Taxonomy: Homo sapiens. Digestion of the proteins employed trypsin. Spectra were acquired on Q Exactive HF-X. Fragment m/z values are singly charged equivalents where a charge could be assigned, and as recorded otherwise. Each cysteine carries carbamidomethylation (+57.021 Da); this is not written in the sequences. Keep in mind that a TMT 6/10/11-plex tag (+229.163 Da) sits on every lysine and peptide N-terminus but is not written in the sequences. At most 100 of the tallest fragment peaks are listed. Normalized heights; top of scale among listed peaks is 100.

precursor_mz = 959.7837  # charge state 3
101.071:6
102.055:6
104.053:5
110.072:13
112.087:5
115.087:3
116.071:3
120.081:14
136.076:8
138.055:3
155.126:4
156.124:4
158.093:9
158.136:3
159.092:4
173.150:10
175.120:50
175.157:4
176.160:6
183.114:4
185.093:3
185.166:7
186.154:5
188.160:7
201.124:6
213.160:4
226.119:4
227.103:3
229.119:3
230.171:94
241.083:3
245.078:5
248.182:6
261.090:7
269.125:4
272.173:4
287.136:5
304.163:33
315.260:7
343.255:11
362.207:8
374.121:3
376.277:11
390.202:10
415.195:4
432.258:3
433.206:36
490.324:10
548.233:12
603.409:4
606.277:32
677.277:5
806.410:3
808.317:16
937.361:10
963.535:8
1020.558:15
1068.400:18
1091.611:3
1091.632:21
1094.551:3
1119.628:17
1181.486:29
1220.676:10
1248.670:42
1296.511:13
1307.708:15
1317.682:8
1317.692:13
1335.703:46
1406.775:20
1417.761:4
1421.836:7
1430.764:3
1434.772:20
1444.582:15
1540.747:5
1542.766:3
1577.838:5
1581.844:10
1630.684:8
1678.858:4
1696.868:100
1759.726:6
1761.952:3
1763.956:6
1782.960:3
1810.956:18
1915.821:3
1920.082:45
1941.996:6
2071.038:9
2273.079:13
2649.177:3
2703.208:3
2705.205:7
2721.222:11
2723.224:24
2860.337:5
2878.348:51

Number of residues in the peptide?
Its length is 20 residues.

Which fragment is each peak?
  175.12 y1
  304.16 y2
  433.21 y3
  548.23 y4
  677.28 y5
  808.32 y6
  937.36 y7
  1068.40 y8
  1181.49 y9
  1296.51 y10
  390.20 b1
  606.28 b3
  963.54 b4
  1020.56 b5
  1119.63 b6
  1248.67 b7
  1335.70 b8
  1434.77 b9
  1581.84 b10
  1696.87 b11
  158.09 y1-17
  287.14 y2-17
  415.20 y3-18
  1317.69 b8-18
  1678.86 b11-18
  362.21 a1
  1091.63 a6
  1220.68 a7
  1307.71 a8
  1406.78 a9
  201.12 VE-28 internal
  229.12 VE internal
  245.08 ED internal
  261.09 ME internal
  374.12 EDE internal
  102.06 imm(E)
  104.05 imm(M)
  112.09 imm(R-17)
  120.08 imm(F)
  230.17 whole tag

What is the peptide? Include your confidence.
CTDKGVESVFDIMEMEDEER, very strong, 99%

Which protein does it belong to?
U5 small nuclear ribonucleoprotein 200 kDa helicase (SNRNP200, O75643), residues 1974 to 1993.